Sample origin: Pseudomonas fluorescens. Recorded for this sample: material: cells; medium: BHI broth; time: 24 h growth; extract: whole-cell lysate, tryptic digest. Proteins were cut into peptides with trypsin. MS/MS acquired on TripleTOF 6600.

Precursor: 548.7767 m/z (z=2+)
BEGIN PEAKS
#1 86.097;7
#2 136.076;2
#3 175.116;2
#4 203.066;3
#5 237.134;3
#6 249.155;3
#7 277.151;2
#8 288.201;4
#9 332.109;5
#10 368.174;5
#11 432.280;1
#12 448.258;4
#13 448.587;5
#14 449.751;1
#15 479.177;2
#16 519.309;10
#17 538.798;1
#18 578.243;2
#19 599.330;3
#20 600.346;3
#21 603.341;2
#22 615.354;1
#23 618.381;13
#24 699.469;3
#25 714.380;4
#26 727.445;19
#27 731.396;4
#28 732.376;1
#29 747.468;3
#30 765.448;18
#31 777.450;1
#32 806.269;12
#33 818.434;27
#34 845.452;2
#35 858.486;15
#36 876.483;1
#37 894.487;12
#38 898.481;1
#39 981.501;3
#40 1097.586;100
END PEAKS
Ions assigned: 432.280 y4, 519.309 y5 +S, 618.381 y6 +V, 765.448 y7 +F, 894.487 y8 +E, 203.066 b2 +SD, 332.109 b3 +E, 479.177 b4 +F, 578.243 b5 +V, 876.483 y8-H2O, 86.097 imm L/I
Likeliest peptide: SDEFVSIATK
Confidence: high, 99%
Mods: none
Chemical formula: C48H77N11O18
Monoisotopic mass: 1095.5448 Da
Precursor mass error: -5.4 ppm
Explained intensity: 24%
Observed mass: 1095.539 Da